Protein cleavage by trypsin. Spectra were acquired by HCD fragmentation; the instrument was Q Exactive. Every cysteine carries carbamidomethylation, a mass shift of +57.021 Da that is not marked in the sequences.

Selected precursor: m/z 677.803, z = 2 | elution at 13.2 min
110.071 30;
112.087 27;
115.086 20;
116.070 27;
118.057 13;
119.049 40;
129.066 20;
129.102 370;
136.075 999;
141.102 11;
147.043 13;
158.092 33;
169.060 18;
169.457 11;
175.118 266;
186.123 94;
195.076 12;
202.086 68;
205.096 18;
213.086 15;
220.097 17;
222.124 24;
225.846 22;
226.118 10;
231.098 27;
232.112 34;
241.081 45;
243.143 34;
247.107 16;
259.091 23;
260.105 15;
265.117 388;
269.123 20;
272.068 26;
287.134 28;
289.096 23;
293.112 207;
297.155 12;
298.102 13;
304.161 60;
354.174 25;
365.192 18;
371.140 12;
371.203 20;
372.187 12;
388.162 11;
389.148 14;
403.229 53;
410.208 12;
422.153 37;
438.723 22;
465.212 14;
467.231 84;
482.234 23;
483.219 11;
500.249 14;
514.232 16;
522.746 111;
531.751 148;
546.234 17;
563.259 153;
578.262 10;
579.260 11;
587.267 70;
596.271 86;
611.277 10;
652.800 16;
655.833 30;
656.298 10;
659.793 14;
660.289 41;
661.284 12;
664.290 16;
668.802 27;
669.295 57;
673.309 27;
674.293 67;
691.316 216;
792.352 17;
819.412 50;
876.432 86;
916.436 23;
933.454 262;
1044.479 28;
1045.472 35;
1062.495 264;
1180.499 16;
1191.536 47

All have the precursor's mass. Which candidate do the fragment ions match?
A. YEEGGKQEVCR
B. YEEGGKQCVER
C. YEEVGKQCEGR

Answer: B
Matching the b and y ions to the spectrum gives 18 for A, 20 for B and 10 for C.

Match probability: 99%
Annotated peaks:
mz,ion
112.087,imm. R-NH3
136.075,imm. Y
158.092,y1-NH3
175.118,y1
186.123,int GK
231.098,int EE-CO
232.112,int CV-CO
241.081,int EE-H2O
243.143,int GGK
259.091,int EE
260.105,int CV
265.117,a2
287.134,y2-NH3
289.096,int QC
293.112,b2
304.161,y2
371.203,int GGKQ
372.187,int EGGK
388.162,b7-NH3^2+
389.148,int CVE
403.229,y3
410.208,y6^2+
422.153,b3
438.723,y7^2+
467.231,y8^2+
522.746,y9-H2O^2+
531.751,y9^2+
546.234,y4-NH3
563.259,y4
587.267,y10-H2O^2+
596.271,y10^2+
664.290,b6
668.802,precursor-H2O^2+
669.295,precursor-NH3^2+
673.309,y5-H2O
674.293,y5-NH3
691.316,y5
792.352,b7
819.412,y6
876.432,y7
933.454,y8
1044.479,y9-H2O
1045.472,y9-NH3
1062.495,y9
1180.499,b10
1191.536,y10